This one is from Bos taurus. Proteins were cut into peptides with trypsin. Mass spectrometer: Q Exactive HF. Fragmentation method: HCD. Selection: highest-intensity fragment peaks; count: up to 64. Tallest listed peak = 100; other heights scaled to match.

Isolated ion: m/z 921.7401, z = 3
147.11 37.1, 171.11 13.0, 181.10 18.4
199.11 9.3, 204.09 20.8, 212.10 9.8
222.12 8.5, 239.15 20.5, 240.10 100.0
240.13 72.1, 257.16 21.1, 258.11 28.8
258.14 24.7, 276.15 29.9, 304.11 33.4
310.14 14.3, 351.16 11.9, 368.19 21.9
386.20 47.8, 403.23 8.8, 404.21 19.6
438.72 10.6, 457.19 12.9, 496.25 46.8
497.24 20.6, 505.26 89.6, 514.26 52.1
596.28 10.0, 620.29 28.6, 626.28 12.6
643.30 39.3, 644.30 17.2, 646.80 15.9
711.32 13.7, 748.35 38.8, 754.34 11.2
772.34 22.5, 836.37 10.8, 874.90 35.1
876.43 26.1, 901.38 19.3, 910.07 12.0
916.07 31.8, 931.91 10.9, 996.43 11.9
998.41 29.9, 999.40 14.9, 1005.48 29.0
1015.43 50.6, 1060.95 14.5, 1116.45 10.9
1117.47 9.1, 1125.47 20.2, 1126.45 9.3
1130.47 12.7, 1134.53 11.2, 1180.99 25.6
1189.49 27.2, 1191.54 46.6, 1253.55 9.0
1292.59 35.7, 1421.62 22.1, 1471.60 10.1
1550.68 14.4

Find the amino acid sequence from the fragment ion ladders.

Precursor m/z = 921.7401, charge = 3+, neutral mass = 2762.198 Da.

With water plus a proton (19.018) as the starting point, the y ladder from the C-terminus reads:
y1 147.11: +128.09 = K
y2 276.15: +129.04 = E
y3 404.21: +128.06 = Q
y4 505.26: +101.05 = T
y5 620.29: +115.03 = D
y6 748.35: +128.06 = Q
y7 876.43: +128.08 = K
y8 1005.48: +129.05 = E
y9 1134.53: +129.05 = E
y10 1191.54: +57.01 = G
y11 1292.59: +101.05 = T
y12 1421.62: +129.03 = E
y13 1550.68: +129.06 = E
Taking the last y ion from MH+ leaves 1212.53 = a gap, left open

Here is the b series, read from the N-terminus and starting from a proton (1.007):
b2 258.11: +257.10 = a gap (could be A + W, or C(+57.02) + P, or E + Q, in either order)
b3 386.20: +128.09 = K
b4 514.26: +128.06 = Q
b5 643.30: +129.04 = E
b6 772.34: +129.04 = E
b7 901.38: +129.04 = E
b8 1015.43: +114.05 = N

Between the cleavages of b 1015.43 and y 1550.68, by the precursor mass: 198.10 = a gap (could be P + T, in either order)

Combined: (257.10 Da)KQEEEN(198.10 Da)EETGEEKQDTQEK. These steps give only the mass of each gap.

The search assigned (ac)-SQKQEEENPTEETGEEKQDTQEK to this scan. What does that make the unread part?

257.10: (ac)-SQ, 257.101 by calculation
198.10: PT, 198.100 by calculation
Its calculated mass is 2762.200 Da, and the precursor gives 2762.198.

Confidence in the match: very high
Ion assignments: y1 (147.11), internal-PT-CO (171.11), internal-PT-H2O (181.10), internal-PT (199.11), internal-NP (212.10), b2-H2O (240.10), internal-QK (257.16), b2 (258.11), y2-H2O (258.14), y2 (276.15), b3-H2O (368.19), b3 (386.20), y3 (404.21), y7 2+ (438.72), internal-PTEE (457.19), b4-H2O (496.25), b4-NH3 (497.24), y4 (505.26), b4 (514.26), y10 2+ (596.28), y5 (620.29), b5-NH3 (626.28), b5 (643.30), y11 2+ (646.80), y12 2+ (711.32), y6 (748.35), b6-H2O (754.34), b6 (772.34), y15 2+ (874.90), y7 (876.43), b7 (901.38), p-NH3 3+ (916.07), y16 2+ (931.91), y17 2+ (996.43), b8-NH3 (998.41), y8 (1005.48), b8 (1015.43), y18 2+ (1060.95), y19-H2O 2+ (1116.45), y19 2+ (1125.47), y9 (1134.53), y20-NH3 2+ (1180.99), y20 2+ (1189.49), y10 (1191.54), y21 2+ (1253.55), y11 (1292.59), y12 (1421.62), b12 (1471.60), y13 (1550.68)